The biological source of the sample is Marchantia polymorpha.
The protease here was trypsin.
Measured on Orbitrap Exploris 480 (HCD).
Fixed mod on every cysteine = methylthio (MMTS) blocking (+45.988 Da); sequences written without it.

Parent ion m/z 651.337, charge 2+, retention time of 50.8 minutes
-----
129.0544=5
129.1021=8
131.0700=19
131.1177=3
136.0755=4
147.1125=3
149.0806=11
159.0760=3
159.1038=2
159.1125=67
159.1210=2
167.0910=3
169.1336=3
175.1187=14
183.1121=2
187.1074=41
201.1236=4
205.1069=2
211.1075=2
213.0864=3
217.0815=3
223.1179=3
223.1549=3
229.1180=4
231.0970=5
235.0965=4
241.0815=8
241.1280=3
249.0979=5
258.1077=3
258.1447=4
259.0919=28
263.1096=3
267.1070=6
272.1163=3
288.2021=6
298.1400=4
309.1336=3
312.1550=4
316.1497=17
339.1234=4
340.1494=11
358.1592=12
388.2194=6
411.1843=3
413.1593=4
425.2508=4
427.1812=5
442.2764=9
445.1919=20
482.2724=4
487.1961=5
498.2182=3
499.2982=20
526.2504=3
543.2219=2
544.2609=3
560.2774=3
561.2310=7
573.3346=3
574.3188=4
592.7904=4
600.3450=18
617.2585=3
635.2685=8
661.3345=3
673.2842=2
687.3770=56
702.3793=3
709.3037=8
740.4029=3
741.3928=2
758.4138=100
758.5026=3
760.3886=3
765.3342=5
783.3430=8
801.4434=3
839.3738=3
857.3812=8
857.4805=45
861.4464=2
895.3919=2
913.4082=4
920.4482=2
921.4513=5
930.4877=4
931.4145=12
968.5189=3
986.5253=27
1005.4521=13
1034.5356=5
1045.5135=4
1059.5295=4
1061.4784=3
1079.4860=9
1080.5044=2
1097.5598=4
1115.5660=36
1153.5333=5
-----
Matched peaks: 175.1187: y1, 288.2021: y2, 442.2764: y4, 499.2982: y5, 600.3450: y6, 687.3770: y7, 758.4138: y8, 857.4805: y9, 986.5253: y10, 1115.5660: y11, 187.1074: b2, 316.1497: b3, 445.1919: b4, 544.2609: b5, 425.2508: y4-NH3, 482.2724: y5-NH3, 740.4029: y8-H2O, 741.3928: y8-NH3, 968.5189: y10-H2O, 1097.5598: y11-H2O, 298.1400: b3-H2O, 427.1812: b4-H2O, 526.2504: b5-H2O, 159.1125: a2, 159.0760: internal-AS, 201.1236: internal-VE-CO, 211.1075: internal-VE-H2O, 229.1180: internal-VE, 231.0970: internal-EE-CO, 241.0815: internal-EE-H2O, 258.1447: internal-VAS, 259.0919: internal-EE, 340.1494: internal-VEE-H2O, 358.1592: internal-VEE
Peptide call: SVEEVASTGPGIR [0.99]
Modified residues: none
Formula: C54H92N16O21
Calculated mass: 1300.6623 Da
Cleavages seen: 10 of 12
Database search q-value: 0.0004
Specificity: one end was not made by the enzyme